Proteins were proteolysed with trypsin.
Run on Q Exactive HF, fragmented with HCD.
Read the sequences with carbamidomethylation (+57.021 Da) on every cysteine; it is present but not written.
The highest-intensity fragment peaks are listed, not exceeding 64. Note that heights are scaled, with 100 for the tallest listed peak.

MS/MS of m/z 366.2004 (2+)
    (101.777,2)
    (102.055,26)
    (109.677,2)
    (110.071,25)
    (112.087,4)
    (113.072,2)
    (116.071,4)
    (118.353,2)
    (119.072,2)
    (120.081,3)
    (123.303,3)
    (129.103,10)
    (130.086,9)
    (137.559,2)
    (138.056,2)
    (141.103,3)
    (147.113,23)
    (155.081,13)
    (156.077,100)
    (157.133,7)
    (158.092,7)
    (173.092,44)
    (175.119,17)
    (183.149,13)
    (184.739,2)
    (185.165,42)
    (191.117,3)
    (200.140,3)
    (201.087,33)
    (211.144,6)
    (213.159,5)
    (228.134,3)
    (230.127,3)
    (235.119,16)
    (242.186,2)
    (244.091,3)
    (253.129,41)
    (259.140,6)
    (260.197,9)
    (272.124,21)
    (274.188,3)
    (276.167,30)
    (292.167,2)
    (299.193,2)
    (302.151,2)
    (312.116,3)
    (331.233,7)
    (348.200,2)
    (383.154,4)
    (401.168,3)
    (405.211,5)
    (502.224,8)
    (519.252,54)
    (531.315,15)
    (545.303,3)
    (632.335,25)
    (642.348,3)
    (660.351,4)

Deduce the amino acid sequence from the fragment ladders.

Neutral mass 730.386 Da (precursor m/z 366.2004, 2+).

Beginning at water plus a proton (19.018), read the y ions from the C-terminus:
y1 147.113: +128.095 = K
y2 260.197: +113.084 = L/I
y3 331.233: +71.036 = A
y5 531.315: +200.082 = a gap, perhaps A + E
y6 660.351: +129.036 = E
Intact peptide (MH+) less the final y ion: 71.04 = A

b ladder (N-terminus first), start = proton (1.007):
b2 201.087: +200.080 = a gap, perhaps A + E
b3 272.124: +71.037 = A
b4 401.168: +129.044 = E
Whole peptide (MH+, less water) minus the last b ion: 312.21 = possibly R + R

matched_peptide = AEAEAIK; calculated_mass = 730.386 Da. These steps cannot tell L from I.

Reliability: very strong, 99%
What each peak is: 147.113 [y1]; 260.197 [y2]; 331.233 [y3]; 531.315 [y5]; 660.351 [y6]; 201.087 [b2]; 272.124 [b3]; 401.168 [b4]; 129.103 [y1-H2O]; 130.086 [y1-NH3]; 242.186 [y2-H2O]; 642.348 [y6-H2O]; 383.154 [b4-H2O]; 173.092 [a2]; 102.055 [imm E]